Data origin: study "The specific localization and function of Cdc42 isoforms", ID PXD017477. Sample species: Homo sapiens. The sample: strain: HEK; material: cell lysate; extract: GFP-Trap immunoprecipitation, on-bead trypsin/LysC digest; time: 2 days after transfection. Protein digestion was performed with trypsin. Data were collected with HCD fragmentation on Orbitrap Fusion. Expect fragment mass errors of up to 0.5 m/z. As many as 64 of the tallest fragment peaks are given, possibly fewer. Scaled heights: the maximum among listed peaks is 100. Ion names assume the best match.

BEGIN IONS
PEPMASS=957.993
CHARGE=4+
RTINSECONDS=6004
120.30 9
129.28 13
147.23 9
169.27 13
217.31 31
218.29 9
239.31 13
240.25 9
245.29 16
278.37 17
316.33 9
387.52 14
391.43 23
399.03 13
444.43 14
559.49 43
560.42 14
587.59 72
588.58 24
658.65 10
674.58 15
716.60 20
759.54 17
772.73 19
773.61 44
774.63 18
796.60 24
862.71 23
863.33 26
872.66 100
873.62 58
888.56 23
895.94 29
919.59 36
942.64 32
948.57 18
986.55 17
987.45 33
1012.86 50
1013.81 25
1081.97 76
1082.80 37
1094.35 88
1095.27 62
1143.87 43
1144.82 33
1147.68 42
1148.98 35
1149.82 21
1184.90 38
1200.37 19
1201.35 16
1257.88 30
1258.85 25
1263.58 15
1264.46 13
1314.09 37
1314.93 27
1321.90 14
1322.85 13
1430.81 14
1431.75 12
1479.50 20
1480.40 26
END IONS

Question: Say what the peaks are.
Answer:
147.23: y1
278.37: y2
391.43: y3
587.59: y5
759.54: y7
888.56: y8
987.45: y9
1012.86: y18++
1094.35: y19++
1143.87: y20++
1200.37: y21++
1257.88: y22++
1321.90: y23++
1479.50: y26++
674.58: b5
773.61: b6
387.52: b6++
872.66: b7
658.65: b11++
772.73: b13++
862.71: b21+++
895.94: b22+++
919.59: b23+++
1184.90: b31+++
129.28: y1-H2O
948.57: b24+++ or y25-H2O+++
1081.97: b28+++ or b18++
1430.81: b12 or y25++
120.30: imm. F
588.58: y5 isotope
774.63: b6 isotope
873.62: b7 isotope

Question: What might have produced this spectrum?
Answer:
- FRLEQVVPAFQDLVYGWNRHEVASVEGDPVIMK, 0.99

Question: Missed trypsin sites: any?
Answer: 2, after R2 and R19.

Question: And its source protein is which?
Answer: Nondiscriminating glutamyl-tRNA synthetase EARS2, mitochondrial (EARS2, Q5JPH6), residues 189 to 221.

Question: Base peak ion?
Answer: m/z 872.66 is due to b7, that is, the first 7 residues (FRLEQVV), charge 1+.